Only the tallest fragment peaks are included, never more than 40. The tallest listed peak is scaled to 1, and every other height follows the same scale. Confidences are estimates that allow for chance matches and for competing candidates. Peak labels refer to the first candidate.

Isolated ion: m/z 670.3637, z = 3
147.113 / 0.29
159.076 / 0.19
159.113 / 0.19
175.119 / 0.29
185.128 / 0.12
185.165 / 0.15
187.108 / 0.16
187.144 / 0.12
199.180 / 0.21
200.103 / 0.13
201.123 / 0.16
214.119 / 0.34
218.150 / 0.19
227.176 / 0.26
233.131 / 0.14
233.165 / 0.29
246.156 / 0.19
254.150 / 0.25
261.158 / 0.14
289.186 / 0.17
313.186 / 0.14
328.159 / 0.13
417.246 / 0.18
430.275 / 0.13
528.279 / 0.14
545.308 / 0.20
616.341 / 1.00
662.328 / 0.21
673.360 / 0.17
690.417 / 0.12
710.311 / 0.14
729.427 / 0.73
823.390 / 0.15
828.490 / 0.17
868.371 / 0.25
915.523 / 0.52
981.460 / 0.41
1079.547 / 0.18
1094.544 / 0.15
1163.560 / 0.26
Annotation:
y1	147.11
y2	218.15
y3	289.19
y4	417.25
y5	545.31
y6	616.34
y7	729.43
y8	828.49
y9	915.52
b2	159.08
b9	868.37
b10	981.46
b11	1094.54
y2-NH3	201.12
y5-NH3	528.28
b3-H2O	254.15
b12-H2O	1163.56
internal-SV-CO	159.11
internal-LA	185.13
internal-SV	187.11
internal-II-CO	199.18
internal-AQ	200.10
internal-II	227.18
internal-LAQ	313.19
internal-AQQ	328.16
Hits:
* GTLSDEHAGIISVLAQQAAK, confident
Theoretical neutral mass: 2008.0589 Da
Mass error: +5.1 ppm
Explained intensity: 71%
Source protein: Ragulator complex protein LAMTOR5 (LAMTOR5, A0A674GNH4)
Protein positions: 72-91

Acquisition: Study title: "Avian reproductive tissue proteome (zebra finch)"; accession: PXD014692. The origin of the sample is Taeniopygia guttata. Conditions of this sample: run type: fraction series; extract: RIPA buffer protein extract, SDS-PAGE in-gel tryptic digest. Digestion protease: trypsin. Fragment spectra were generated by HCD and measured on Q Exactive.